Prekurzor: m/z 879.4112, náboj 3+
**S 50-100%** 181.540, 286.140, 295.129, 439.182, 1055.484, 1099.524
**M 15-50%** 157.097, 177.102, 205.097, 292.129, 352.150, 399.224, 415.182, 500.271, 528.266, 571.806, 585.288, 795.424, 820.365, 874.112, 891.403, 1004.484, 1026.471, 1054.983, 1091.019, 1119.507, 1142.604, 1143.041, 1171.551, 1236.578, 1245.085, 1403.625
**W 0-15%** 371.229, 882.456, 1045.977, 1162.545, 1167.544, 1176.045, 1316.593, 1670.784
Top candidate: GVEIEGPLSTETNW[+3.9949]DIAHMISGFE
ID confidence: 0.80
Neutral mass: 2635.212 Da
Identified fragments:
mz,ion
157.097,b2
177.102,GF-CO internal
205.097,GF internal
286.140,b3
292.129,SGF internal
295.129,y2
352.150,y3
371.229,a4
399.224,b4
439.182,y4
500.271,a5
528.266,b5
585.288,b6
795.424,b8
820.365,y7
882.456,b9
891.403,y8
1004.484,y9
1026.471,y18^2
1045.977,y19-H2O^2
1054.983,y19^2
1055.484,y19^2 isotope
1091.019,b20-NH3^2
1099.524,b20^2
1119.507,y10
1143.041,b21^2
1162.545,b22-H2O^2
1171.551,b22^2
1176.045,y21^2
1236.578,b23-NH3^2
1245.085,b23^2

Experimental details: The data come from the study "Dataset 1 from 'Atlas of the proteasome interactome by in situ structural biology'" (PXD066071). Species: Homo sapiens. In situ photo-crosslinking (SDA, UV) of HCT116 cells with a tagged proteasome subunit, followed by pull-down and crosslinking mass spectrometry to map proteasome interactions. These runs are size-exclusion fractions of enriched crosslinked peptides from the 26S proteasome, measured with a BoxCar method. Protease for the digest: trypsin. The instrument in this experiment was Orbitrap Eclipse.